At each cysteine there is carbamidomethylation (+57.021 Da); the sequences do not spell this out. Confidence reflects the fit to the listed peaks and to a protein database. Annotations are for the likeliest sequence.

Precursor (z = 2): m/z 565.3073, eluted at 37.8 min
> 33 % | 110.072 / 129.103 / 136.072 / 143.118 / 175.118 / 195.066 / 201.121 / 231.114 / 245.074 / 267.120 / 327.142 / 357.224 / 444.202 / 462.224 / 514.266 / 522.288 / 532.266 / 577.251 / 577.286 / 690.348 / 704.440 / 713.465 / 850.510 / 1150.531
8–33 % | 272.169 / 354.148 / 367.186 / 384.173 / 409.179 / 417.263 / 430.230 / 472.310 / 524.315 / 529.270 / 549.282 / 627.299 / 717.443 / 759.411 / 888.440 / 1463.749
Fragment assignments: no assignments
Potential peptides: no confident match

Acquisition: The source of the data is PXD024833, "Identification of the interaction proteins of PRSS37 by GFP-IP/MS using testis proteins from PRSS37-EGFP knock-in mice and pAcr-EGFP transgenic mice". Sampled organism(s): Mus musculus. Conditions of this sample: material: testis; genotype: PRSS37-EGFP knock-in heterozygous; extract: anti-GFP immunoprecipitation. For digestion, trypsin was used. Measurements were performed with TripleTOF 5600 as the instrument.